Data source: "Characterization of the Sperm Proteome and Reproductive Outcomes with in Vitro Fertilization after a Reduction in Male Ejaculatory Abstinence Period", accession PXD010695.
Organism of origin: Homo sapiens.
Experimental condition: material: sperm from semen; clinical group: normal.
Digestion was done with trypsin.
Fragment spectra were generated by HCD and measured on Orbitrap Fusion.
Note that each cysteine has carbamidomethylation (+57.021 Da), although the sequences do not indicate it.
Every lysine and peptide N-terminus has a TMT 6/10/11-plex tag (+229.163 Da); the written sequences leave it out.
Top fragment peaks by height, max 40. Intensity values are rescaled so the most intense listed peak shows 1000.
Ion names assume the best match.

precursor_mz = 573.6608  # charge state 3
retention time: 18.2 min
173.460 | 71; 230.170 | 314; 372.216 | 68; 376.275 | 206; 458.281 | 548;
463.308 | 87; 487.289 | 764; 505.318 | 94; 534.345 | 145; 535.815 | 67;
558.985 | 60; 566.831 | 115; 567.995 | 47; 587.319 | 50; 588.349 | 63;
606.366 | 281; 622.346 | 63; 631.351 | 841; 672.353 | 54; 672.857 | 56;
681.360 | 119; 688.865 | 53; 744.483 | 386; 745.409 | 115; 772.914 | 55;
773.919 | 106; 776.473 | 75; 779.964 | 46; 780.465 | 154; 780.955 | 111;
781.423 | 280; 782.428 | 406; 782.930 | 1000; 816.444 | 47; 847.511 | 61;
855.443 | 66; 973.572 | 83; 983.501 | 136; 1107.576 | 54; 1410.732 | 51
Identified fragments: y1 376.275, y2 505.318, y3 606.366, y5 776.473, y6 847.511, y8 2+ 566.831, y9 2+ 631.351, y10 2+ 688.865, b2 458.281, b3 587.319, b4 2+ 372.216, b10 2+ 672.353, y9-H2O 2+ 622.346, b5-NH3 855.443, b7-NH3 983.501, tag ion 230.170, b10 2+ 13C 672.857
Plausible peptides:
- LDEREAGITEK (confident, 99%)
Chemical formula: C68[13C]8H129N17[15N]2O25; Bonds covered: 9 of 10; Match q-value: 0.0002; Protein: Triosephosphate isomerase (TPI1, P60174); Residues: 132-142; Precursor neutral mass: 1717.961 Da; Stretches of unproven order: G7-I8